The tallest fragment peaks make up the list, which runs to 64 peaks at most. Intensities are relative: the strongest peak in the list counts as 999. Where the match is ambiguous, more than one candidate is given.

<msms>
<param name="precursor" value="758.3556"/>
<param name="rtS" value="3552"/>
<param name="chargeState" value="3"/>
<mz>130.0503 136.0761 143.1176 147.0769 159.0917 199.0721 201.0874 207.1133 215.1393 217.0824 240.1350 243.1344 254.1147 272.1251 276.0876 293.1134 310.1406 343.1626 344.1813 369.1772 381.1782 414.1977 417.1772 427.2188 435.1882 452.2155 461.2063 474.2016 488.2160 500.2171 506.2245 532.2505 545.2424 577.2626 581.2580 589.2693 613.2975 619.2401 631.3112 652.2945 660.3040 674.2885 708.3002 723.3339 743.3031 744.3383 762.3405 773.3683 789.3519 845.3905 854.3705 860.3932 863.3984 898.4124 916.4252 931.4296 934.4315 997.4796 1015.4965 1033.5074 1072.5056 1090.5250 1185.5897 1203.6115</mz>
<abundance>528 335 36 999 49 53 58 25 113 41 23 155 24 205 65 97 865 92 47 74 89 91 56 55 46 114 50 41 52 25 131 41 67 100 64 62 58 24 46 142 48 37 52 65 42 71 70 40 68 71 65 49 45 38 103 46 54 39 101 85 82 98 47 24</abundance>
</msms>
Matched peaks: y1 = 147.0769, y2 = 310.1406, y3 = 381.1782, y4 = 452.2155, y5 = 581.2580, y6 = 652.2945, y7 = 723.3339, y8 = 854.3705, b2 = 243.1344, b3 = 344.1813, b5 = 631.3112, b7 = 863.3984, b8 = 934.4315, b9 = 1033.5074, b10 = 1090.5250, b11 = 1203.6115, y1-NH3 = 130.0503, y2-NH3 = 293.1134, y4-NH3 = 435.1882, b4-H2O = 427.2188, b5-H2O = 613.2975, b6-H2O = 744.3383, b7-H2O = 845.3905, b8-H2O = 916.4252, b9-H2O = 1015.4965, b11-H2O = 1185.5897, a2 = 215.1393, int SE-H2O = 199.0721, int AE = 201.0874, int SE = 217.0824, int AAE-H2O = 254.1147, int AAE = 272.1251, int AAEA = 343.1626, int LSEM = 461.2063, Y immonium = 136.0761, W immonium = 159.0917
ID: LETTWMTAVGLSEMAAEAAYQ 99%
PTMs: none
Chemical formula: C99H153N23O34S2
Explained intensity: 77%
Cleavages seen: 16 of 20
Protein match: Diablo IAP-binding mitochondrial protein (DIABLO, Q9NR28)
Position in protein: 153-173
Species: Homo sapiens
Order taken from the database: L1-E2, T4-W5, M6-T7, S12-E13

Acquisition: The sample originates from Homo sapiens. Peptides were fragmented with HCD.